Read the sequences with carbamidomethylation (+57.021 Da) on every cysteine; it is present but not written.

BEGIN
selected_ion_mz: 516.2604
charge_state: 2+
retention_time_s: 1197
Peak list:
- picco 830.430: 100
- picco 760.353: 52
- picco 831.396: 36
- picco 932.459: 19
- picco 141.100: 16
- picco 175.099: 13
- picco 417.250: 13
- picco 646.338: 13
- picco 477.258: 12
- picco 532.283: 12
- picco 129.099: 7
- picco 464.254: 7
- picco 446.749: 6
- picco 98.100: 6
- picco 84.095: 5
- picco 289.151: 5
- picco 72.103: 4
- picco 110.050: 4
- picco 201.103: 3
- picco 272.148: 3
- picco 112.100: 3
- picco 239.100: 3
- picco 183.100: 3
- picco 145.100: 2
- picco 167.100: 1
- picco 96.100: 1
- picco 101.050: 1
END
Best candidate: VTANNDKNR
Conf.: secure, 99%
Runners-up: n/a
Modifications: none
Formula: C40H70N16O16
Monoisotopic mass: 1030.5156 Da
Precursor mass error: -9.0 ppm
Cleavages seen: 5 of 8
Organism: Homo sapiens
Residues the ladder does not order: A3-N4, K7-R9
Identified fragments: 417.250 (y_3+), 532.283 (y_4+), 646.338 (y_5+), 831.396 (y_7+), 932.459 (y_8+)

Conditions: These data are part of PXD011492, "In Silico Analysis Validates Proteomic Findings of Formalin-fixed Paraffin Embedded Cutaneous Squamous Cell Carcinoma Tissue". The biological source of the sample is Homo sapiens. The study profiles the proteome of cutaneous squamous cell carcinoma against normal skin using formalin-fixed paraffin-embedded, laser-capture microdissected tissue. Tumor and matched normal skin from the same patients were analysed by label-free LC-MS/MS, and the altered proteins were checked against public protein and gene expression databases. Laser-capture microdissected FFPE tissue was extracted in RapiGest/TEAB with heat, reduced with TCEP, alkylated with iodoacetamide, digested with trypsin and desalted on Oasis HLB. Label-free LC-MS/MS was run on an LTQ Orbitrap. Sample conditions: material: skin tissue, formalin-fixed paraffin-embedded, laser-capture microdissected; clinical group: cutaneous squamous cell carcinoma tumor. Proteolysis: trypsin. What were the spectra measured on? LTQ Orbitrap.